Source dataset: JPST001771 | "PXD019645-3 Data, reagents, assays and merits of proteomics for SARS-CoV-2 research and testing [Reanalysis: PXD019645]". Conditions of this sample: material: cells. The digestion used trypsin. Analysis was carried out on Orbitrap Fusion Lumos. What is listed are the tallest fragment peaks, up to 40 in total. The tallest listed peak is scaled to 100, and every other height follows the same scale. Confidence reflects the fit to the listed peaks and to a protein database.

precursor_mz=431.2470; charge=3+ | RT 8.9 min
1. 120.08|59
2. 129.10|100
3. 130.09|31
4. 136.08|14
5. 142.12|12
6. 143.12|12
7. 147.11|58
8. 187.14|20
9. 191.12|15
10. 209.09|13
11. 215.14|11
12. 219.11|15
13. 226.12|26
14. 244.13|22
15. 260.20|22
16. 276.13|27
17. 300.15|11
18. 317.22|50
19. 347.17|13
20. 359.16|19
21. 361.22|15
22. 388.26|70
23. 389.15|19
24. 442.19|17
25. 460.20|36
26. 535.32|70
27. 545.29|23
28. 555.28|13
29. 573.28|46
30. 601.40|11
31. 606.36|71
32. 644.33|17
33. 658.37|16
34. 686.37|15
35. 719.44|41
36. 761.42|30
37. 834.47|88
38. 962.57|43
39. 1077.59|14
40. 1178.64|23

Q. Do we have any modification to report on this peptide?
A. No, there is none to report.

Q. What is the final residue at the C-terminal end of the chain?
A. Lysine [K].

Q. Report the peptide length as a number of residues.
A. It has 11 residues.

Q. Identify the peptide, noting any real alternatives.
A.
1) DTKIEVAQFLK (98%)

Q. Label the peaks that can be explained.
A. y1-H2O (129.10), y7 (834.47), y5 (606.36), y4 (535.32), F immonium (120.08), y1 (147.11), y1-NH3 (130.09), y2 (260.20), a6 (658.37), b6 (686.37), internal-AQF (347.17), internal-EVA (300.15)